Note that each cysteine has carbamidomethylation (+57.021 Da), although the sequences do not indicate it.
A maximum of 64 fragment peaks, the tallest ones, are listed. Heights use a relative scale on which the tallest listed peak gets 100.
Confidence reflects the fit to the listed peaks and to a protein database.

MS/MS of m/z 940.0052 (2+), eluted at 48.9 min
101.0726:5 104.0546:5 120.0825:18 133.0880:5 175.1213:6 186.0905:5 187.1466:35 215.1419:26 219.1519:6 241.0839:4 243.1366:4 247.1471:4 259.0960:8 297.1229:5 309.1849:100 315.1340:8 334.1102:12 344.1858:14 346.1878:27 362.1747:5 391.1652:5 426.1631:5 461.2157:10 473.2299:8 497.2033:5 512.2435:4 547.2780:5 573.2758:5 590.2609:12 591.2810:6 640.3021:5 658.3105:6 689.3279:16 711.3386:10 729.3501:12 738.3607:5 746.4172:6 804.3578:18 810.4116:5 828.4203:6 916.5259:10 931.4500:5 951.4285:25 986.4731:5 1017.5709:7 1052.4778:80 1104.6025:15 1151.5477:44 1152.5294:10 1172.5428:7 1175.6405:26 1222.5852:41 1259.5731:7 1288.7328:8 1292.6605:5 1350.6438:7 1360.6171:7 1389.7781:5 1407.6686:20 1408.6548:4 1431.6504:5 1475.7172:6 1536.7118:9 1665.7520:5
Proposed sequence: VFDQTIASTGLTEQQLK
Estimated probability: 90%
Molecular formula: C82H135N21O29; Monoisotopic mass: 1877.9735 Da; Matched intensity: 15%; Cleavages seen: 9 of 16; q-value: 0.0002; From protein: FAD-dependent oxidoreductase (RAK27_05870, A0AAW9JRE2); Protein positions: 330-346
Labelled peaks:
101.0726 5 imm Q
104.0546 5 ?
120.0825 18 imm F
133.0880 5 ?
175.1213 6 ?
186.0905 5 ?
187.1466 35 ?
215.1419 26 ?
219.1519 6 a2
241.0839 4 ?
243.1366 4 ?
247.1471 4 b2
259.0960 8 ?
297.1229 5 ?
309.1849 100 ?
315.1340 8 ?
334.1102 12 ?
344.1858 14 ?
346.1878 27 ?
362.1747 5 b3
391.1652 5 ?
426.1631 5 ?
461.2157 10 ?
473.2299 8 ?
497.2033 5 ?
512.2435 4 ?
547.2780 5 ?
573.2758 5 b5-H2O
590.2609 12 ?
591.2810 6 b5
640.3021 5 ?
658.3105 6 ?
689.3279 16 ?
711.3386 10 ?
729.3501 12 ?
738.3607 5 ?
746.4172 6 y6
804.3578 18 ?
810.4116 5 ?
828.4203 6 ?
916.5259 10 y8
931.4500 5 ?
951.4285 25 ?
986.4731 5 ?
1017.5709 7 y9
1052.4778 80 ?
1104.6025 15 y10
1151.5477 44 ?
1152.5294 10 ?
1172.5428 7 ?
1175.6405 26 y11
1222.5852 41 ?
1259.5731 7 ?
1288.7328 8 y12
1292.6605 5 ?
1350.6438 7 ?
1360.6171 7 ?
1389.7781 5 y13
1407.6686 20 ?
1408.6548 4 ?
1431.6504 5 ?
1475.7172 6 ?
1536.7118 9 ?
1665.7520 5 ?
Likely also present: TLEEGQAVTFDVEDGNR/2 at m/z 940.45, with 175.1213 y1 | 215.1419 b2 | 344.1858 b3 | 346.1878 y3 | 461.2157 y4 | 473.2299 b4 | 590.2609 y5 | 658.3105 b6 | 689.3279 y6 | 729.3501 b7 | 804.3578 y7 | 828.4203 b8 | 951.4285 y8 | 1052.4778 y9 | 1151.5477 y10 | 1222.5852 y11 | 1350.6438 y12 | 1407.6686 y13 | 1536.7118 y14 | 1665.7520 y15

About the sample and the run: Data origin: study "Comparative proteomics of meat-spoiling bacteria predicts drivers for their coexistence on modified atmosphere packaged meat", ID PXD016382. The enzyme used for digestion was trypsin. Fragmentation by HCD; spectra measured on Q Exactive HF-X.